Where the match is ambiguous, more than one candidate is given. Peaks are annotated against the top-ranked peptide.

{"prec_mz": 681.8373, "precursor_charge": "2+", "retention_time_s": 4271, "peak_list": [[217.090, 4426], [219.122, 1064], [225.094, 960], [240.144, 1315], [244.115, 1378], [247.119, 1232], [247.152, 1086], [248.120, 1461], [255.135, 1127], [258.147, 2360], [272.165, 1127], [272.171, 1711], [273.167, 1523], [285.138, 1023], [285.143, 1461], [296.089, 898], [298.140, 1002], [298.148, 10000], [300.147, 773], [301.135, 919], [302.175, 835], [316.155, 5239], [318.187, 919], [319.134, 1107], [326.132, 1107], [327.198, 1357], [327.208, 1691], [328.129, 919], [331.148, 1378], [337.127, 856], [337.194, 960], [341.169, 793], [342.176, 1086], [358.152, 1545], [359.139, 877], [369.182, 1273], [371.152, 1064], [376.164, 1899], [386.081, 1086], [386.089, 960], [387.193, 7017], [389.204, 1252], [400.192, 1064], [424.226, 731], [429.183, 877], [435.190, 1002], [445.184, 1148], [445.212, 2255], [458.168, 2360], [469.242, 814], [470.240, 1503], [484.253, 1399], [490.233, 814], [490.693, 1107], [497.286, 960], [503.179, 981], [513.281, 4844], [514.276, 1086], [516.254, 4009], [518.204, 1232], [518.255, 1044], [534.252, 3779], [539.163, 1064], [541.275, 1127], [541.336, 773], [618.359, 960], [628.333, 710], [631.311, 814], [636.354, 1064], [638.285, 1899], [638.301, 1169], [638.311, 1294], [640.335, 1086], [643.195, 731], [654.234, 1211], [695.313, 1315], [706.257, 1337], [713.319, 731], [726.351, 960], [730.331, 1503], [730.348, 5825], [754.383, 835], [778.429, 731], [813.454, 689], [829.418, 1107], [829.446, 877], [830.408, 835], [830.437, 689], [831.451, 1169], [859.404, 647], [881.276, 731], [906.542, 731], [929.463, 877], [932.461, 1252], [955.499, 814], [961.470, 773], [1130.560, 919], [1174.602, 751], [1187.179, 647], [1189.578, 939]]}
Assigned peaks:
258.147	int(ISG)
298.140	b(3)-H2O
316.155	b(3)
358.152	y(3)-H2O
359.139	y(3)-NH3
369.182	b(4)-H2O
376.164	y(3)
387.193	b(4)
445.184	int(SGWN)
503.179	y(5)-NH3
516.254	b(5)-H2O
534.252	b(5)
541.275	int(PISGW)
713.319	y(7)-NH3
730.348	y(7)
829.418	y(8)
Rank 1: DTVAFVPISGWNG
ID confidence: very likely, 90%
Chemical formula: C63H91N15O19
Calculated monoisotopic mass: 1361.6616 Da
Error: -1.1 ppm
Share of listed intensity explained: 27%
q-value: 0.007
Precursor neutral mass: 1361.660 Da
Residues the ladder does not order: D1-V3, P7-G10, W11-G13

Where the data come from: The sample was digested using Asp-N. The spectra were recorded on timsTOF fleX MALDI-2.